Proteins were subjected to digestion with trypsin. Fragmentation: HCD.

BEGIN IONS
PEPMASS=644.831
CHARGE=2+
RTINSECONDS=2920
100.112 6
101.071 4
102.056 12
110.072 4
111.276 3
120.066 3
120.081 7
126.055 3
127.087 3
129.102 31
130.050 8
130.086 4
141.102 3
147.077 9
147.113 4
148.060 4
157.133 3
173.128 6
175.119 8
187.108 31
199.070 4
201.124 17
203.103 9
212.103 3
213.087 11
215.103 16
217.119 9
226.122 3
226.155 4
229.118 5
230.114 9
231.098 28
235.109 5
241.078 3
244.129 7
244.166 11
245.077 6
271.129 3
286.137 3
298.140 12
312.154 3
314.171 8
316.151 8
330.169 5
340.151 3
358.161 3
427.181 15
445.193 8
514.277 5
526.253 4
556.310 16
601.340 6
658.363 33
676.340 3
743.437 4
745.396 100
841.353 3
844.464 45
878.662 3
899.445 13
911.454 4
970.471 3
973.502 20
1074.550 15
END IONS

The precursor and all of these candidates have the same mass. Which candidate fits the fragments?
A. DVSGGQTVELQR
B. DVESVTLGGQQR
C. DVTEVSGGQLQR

C
Looking at matched b and y ions, we get 3 for A, 4 for B and 10 for C.

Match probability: 0.99
What each peak is:
* 175.119 = y1
* 601.340 = y5
* 658.363 = y6
* 745.396 = y7
* 844.464 = y8
* 973.502 = y9
* 1074.550 = y10
* 215.103 = b2
* 316.151 = b3
* 445.193 = b4
* 298.140 = b3-H2O
* 427.181 = b4-H2O
* 526.253 = b5-H2O
* 187.108 = a2
* 173.128 = internal-VT-CO
* 201.124 = internal-VT
* 203.103 = internal-TE-CO
* 213.087 = internal-TE-H2O
* 229.118 = internal-EV
* 231.098 = internal-TE
* 244.129 = internal-VSG
* 312.154 = internal-VTE-H2O
* 330.169 = internal-VTE
* 101.071 = Imm-Q
* 102.056 = Imm-E